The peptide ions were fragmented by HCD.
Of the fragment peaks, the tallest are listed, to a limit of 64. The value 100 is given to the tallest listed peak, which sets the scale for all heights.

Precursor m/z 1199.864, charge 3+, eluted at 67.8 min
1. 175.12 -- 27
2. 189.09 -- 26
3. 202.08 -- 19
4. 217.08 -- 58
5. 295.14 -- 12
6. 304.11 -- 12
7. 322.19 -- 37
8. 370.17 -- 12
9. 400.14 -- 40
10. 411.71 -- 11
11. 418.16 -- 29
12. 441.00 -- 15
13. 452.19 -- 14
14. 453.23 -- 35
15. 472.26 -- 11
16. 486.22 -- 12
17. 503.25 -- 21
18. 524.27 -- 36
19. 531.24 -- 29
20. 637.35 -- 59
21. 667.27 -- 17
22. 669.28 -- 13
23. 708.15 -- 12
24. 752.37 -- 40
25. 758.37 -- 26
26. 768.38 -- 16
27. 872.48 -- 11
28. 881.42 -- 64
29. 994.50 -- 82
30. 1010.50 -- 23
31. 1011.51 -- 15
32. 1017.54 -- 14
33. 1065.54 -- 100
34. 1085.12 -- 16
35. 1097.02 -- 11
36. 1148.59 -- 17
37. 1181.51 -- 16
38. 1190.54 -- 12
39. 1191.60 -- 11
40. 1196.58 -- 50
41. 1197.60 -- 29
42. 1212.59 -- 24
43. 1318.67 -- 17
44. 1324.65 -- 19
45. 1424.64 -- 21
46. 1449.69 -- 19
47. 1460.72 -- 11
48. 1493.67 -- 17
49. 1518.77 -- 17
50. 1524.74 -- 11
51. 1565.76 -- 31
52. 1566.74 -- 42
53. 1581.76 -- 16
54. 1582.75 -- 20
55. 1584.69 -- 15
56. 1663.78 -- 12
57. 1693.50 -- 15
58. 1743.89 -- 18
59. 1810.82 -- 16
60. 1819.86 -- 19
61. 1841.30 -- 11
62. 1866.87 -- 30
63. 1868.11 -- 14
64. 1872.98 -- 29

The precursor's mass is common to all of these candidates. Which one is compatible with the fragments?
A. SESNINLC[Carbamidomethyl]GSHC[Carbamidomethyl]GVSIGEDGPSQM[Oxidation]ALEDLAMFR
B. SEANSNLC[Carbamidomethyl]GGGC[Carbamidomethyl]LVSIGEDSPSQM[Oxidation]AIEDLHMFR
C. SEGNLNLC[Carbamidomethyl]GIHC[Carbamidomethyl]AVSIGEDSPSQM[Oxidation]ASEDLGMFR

The answer is A, SESNINLC[Carbamidomethyl]GSHC[Carbamidomethyl]GVSIGEDGPSQM[Oxidation]ALEDLAMFR.

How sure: firm, 98%
Explained peaks: y9 at 1065.54, y8 at 994.50, y7 at 881.42, y5 at 637.35, b2 at 217.08, b4-H2O at 400.14, y6 at 752.37, y2 at 322.19, y4 at 524.27, y3 at 453.23, b4 at 418.16, b5 at 531.24, y1 at 175.12, a2 at 189.09, b7 at 758.37, a5 at 503.25, internal SN at 202.08, b11-H2O at 1181.51, internal GPSQ at 370.17, b3 at 304.11, y13-CH4SO at 1460.72